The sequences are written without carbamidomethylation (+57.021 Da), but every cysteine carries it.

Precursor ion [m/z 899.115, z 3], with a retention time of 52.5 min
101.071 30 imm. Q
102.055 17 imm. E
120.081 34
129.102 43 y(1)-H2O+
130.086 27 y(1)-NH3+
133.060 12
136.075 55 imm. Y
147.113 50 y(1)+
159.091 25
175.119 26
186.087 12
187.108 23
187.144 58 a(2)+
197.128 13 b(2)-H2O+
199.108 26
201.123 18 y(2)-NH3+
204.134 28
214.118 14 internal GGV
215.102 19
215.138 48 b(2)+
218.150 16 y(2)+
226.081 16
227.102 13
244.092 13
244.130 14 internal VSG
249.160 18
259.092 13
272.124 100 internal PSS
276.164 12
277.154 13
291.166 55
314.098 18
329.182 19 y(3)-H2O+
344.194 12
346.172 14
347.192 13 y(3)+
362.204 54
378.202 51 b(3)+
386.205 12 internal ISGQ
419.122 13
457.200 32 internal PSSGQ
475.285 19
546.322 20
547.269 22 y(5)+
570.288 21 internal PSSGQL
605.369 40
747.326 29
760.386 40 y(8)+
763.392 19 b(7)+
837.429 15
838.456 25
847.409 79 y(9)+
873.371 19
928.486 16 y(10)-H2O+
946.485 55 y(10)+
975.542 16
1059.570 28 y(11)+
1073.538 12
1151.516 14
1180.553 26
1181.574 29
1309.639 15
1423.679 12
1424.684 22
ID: TIYISGQIGMDPSSGQLVSGGVAEEAK selected as M+1
Reliability: 0.90
Mods: none | Molecular formula: C115H188N30O42S | Calculated monoisotopic mass: 2693.3218 Da | Intensity explained: 54% | Bonds covered: 11 of 26 | Source protein: 2-iminobutanoate/2-iminopropanoate deaminase (RIDA, P52758) | Order taken from the database: T1-I2, I4-Q7, I8-Q16, G20-V22, A23-E24

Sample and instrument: The specimen is from Homo sapiens. Conditions of this sample: run type: fraction series; material: post-mortem brain tissue; clinical group: dementia; fraction: ERLIC fraction 11. The sample was digested using trypsin. Note that fragmentation was by HCD.